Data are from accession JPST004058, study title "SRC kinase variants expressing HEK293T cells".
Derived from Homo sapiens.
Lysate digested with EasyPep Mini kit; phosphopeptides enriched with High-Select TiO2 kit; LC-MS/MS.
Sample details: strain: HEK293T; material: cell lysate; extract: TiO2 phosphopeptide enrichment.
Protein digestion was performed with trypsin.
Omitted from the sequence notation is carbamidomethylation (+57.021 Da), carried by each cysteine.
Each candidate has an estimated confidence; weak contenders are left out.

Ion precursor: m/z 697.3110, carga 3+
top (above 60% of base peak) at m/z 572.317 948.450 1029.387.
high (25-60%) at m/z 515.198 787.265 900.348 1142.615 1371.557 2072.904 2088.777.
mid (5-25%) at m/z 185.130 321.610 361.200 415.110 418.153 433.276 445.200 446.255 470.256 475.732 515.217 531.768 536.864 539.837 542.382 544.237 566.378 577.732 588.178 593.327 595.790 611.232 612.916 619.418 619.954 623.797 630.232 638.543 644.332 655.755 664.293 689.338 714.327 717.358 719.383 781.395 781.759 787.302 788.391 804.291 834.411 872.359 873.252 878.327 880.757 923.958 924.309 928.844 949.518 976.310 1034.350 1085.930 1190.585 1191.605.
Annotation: 572.317 = y5+ | 719.383 = y6+ | 834.411 = y7+ | 948.450 = y8+ | 1190.585 = y10+ | 595.790 = y10++ | 787.265 = b5+ | 900.348 = b6+ | 1029.387 = b7+ | 515.198 = b7++ | 1371.557 = b10+ | 872.359 = b13++
Candidate sequences: {"RY[Phospho]EEELEINDFPQTAR": 0.99}
Error: -2.0 ppm
Matched intensity: 39%
From protein: Probable ATP-dependent RNA helicase DDX46 (DDX46, Q7L014)
Location: 931-946
Organism: Homo sapiens
Residues whose order the peaks leave open: R1-E5, P12-Q13, T14-R16